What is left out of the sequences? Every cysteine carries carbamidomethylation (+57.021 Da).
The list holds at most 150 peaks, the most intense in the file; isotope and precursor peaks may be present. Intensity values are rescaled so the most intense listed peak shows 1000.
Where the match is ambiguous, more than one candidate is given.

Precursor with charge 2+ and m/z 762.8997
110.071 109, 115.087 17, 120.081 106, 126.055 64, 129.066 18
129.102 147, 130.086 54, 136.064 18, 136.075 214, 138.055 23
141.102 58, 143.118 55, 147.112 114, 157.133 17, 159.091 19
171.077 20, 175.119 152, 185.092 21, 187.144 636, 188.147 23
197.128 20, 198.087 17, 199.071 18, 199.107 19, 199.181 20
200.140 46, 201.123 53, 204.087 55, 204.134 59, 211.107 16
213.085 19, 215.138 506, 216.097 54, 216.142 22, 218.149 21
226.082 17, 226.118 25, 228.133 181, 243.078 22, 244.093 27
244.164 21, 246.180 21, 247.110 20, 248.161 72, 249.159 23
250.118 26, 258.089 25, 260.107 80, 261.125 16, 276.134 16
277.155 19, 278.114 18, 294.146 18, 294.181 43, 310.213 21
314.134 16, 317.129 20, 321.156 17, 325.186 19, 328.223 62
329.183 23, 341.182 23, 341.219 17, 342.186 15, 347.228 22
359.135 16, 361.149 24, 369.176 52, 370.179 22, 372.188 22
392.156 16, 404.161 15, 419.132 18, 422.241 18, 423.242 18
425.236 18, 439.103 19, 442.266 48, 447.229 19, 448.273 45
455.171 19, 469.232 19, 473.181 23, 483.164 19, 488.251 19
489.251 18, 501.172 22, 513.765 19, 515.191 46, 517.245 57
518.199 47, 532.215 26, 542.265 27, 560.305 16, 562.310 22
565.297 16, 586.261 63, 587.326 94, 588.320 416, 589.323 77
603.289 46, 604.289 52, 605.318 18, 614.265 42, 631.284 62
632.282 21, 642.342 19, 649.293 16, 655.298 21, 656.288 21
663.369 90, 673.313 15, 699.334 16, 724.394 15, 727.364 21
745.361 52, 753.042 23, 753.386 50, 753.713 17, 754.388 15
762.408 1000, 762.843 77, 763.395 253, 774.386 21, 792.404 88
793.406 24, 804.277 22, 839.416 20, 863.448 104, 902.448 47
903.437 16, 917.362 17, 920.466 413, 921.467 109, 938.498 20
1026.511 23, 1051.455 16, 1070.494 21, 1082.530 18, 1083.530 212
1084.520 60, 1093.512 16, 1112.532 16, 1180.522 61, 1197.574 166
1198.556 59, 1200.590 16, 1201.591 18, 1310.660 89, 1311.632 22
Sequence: TLLNYGAETNTVTK 99%
PTMs: none | Formula: C66H109N17O24 | Precursor mass error: +1.1 ppm | Backbone bonds with an ion: 12 of 13 | Species: Mus musculus | Precursor neutral mass: 1523.785 Da
Fragment annotation:
a2: 187.144
b2: 215.138
y9: 920.466
Imm-Y: 136.075
y10: 1083.530
internal-LN: 228.133
y11: 1197.574
y1-H2O: 129.102
y1: 147.112
y9 M+1: 921.467
y8: 863.448
b5-H2O: 587.326
y6: 663.369
y12: 1310.660
y7: 792.404
y2: 248.161
b3: 328.223
internal-TN: 216.097
y1-NH3: 130.086
internal-TV: 201.123
b4: 442.266
y9-H2O: 902.448
internal-LN-CO: 200.140
y4: 448.273
y10++: 542.265
internal-NY-CO: 250.118
y7 M+1: 793.406
a2 M+1: 188.147
b2 M+1: 216.142
y5: 562.310
y3: 347.228
y7-H2O: 774.386
b3-H2O: 310.213
b2-H2O: 197.128
internal-NY: 278.114
b4-NH3: 425.236
internal-GA: 129.066
internal-TN-H2O: 198.087
internal-LLN: 341.219
y9-NH3: 903.437

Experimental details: The sample derives from Mus musculus. Sample conditions: genotype: wild type. Digest: trypsin. MS2 spectra: HCD, acquired on Q Exactive Plus.